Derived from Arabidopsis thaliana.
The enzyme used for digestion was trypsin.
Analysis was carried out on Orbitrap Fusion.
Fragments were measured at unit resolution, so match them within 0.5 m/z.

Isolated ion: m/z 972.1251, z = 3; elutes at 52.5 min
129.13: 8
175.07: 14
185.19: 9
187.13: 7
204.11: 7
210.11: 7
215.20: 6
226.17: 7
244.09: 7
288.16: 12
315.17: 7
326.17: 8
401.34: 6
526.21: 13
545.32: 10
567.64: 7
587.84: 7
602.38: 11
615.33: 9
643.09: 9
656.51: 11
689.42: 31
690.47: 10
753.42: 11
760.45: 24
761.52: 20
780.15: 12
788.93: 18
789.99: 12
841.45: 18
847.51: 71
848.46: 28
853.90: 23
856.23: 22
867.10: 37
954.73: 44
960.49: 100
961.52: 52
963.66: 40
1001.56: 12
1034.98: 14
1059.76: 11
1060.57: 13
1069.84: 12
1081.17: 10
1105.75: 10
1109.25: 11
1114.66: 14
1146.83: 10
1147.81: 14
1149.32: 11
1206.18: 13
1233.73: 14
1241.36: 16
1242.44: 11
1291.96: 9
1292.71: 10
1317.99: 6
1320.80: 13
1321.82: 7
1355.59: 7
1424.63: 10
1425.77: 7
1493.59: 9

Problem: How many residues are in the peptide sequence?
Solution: Its length is 29 residues.

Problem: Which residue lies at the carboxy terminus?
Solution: It is arginine (R).

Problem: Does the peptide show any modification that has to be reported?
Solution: None.

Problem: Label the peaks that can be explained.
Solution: 960.49 y9 | 847.51 y8 | 961.52 y9 M+1 | 689.42 y6 | 848.46 y8 M+1 | 760.45 y7 | 841.45 b17(2+) | 788.93 b16-H2O(2+) | 1241.36 y24(2+) | 1233.73 y12 | 175.07 b2 or y1 | 1320.80 y13 | 288.16 y2 | 753.42 b15-H2O(2+) | 602.38 y5 | 1059.76 y10 | 690.47 y6 M+1 | 1291.96 y25(2+) | 1321.82 y13 M+1 | 244.09 b3-H2O | 315.17 b4-H2O | 401.34 y3

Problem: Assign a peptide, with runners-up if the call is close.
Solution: SSSATADTDRNSDQSASSSVLSASNSLLR (99%)

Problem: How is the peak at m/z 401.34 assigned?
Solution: Peak m/z 401.34 -> y3: the last 3 residues (LLR), charge 1+.

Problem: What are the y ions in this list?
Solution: y2, y3, y5, y6, y7, y8, y9, y10, y12, y13, y24 and y25.

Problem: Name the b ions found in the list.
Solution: b17.

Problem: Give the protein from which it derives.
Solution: AT3g23700/MYM9_3 (SRRP1, Q9LK47), residues 55 to 83.